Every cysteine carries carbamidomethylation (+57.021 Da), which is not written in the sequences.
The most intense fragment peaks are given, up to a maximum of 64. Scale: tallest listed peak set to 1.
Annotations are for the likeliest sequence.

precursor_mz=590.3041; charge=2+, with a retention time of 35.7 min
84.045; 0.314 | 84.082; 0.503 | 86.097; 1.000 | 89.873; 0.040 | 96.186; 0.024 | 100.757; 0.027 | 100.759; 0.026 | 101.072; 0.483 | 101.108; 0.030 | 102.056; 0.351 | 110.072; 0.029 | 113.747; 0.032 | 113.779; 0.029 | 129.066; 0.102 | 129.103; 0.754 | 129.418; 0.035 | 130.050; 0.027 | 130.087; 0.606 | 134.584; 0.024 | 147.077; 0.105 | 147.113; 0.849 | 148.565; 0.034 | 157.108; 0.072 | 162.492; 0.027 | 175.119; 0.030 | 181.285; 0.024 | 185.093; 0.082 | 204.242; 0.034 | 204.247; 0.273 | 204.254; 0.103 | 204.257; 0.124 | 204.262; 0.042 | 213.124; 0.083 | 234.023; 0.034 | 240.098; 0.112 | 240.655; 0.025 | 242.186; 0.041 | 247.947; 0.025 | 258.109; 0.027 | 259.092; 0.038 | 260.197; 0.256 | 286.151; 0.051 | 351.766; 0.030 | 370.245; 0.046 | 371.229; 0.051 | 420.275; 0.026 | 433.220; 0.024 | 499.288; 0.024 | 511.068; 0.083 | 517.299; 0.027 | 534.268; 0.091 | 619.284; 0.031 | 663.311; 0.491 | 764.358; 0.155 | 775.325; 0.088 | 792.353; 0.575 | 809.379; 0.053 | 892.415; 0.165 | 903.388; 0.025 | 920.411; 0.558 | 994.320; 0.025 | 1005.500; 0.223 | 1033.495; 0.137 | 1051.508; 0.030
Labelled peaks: imm. E-H2O 84.05; imm. K-NH3 84.08; imm. L/I 86.10; imm. Q 101.07; imm. K 101.11; imm. E 102.06; y1-H2O 129.10; y1-NH3 130.09; y1 147.11; internal-EQ-H2O 240.10; y2-H2O 242.19; internal-EQ 258.11; internal-EE 259.09; y2 260.20; b2 286.15; y3-H2O 370.25; y3-NH3 371.23; b3 433.22; y4-H2O 499.29; y4 517.30; b4 534.27; b5 663.31; a6 764.36; b6-NH3 775.33; b6 792.35; a7 892.42; b7-NH3 903.39; b7 920.41; a8 1005.50; b8 1033.50
Assignment: REFTEEQLK
Probability correct: 99%
Molecular formula: C51H82N14O18
Calculated monoisotopic mass: 1178.5932 Da
Share of listed intensity explained: 82%
Bonds covered: 7 of 8
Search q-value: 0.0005
Observed mass: 1178.594 Da

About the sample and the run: Protease used: trypsin. Instrument | Q Exactive.